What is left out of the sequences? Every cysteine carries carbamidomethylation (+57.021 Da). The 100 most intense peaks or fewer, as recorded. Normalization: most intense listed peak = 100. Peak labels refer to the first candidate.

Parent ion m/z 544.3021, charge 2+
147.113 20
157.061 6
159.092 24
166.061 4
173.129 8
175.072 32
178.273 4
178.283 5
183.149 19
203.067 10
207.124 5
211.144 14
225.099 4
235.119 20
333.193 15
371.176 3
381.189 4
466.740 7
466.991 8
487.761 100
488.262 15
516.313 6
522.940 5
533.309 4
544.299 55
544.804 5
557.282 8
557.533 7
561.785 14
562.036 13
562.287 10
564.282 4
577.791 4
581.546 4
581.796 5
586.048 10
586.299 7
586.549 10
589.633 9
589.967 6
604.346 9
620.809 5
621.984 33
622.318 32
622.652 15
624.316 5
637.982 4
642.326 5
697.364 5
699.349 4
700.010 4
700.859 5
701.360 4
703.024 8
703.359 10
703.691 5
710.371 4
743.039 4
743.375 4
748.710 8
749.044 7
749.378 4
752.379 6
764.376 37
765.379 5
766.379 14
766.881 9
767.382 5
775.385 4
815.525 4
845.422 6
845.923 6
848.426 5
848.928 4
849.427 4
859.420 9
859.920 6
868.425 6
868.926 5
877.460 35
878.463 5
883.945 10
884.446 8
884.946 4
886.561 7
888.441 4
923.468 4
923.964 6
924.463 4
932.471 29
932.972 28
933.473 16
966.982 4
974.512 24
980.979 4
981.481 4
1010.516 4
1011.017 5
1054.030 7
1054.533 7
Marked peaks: y1 (147.113); y2 (333.193); y4 (533.309); y5 (604.346); y6 (764.376); y7 (877.460); y8 (974.512); y8^2 (487.761); b2 (211.144); b6 (642.326); b6-H2O (624.316); a2 (183.149); precursor^2 (544.299); int(PLC) (371.176); imm(W) (159.092); y8^2 isotope (488.262); precursor^2 isotope (544.804); y6 isotope (765.379); y7 isotope (878.463)
Proposed peptides:
1. LPLCASLWK 99%
Mods: only the fixed ones
Elemental formula: C51H82N12O12S
Precursor mass error: +0.1 ppm
Explained intensity: 38%
Cleavages seen: 8 of 8
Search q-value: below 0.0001
Precursor neutral mass: 1086.590 Da
Order not fixed by the main ion series: none

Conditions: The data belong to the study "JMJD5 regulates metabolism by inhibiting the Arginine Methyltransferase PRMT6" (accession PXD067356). The study's record names Homo sapiens and Mus musculus. Sample conditions: genotype: JMJD5 wild type. Proteins were proteolysed with trypsin. The instrument in this experiment was Orbitrap Fusion Lumos; ions were fragmented by HCD.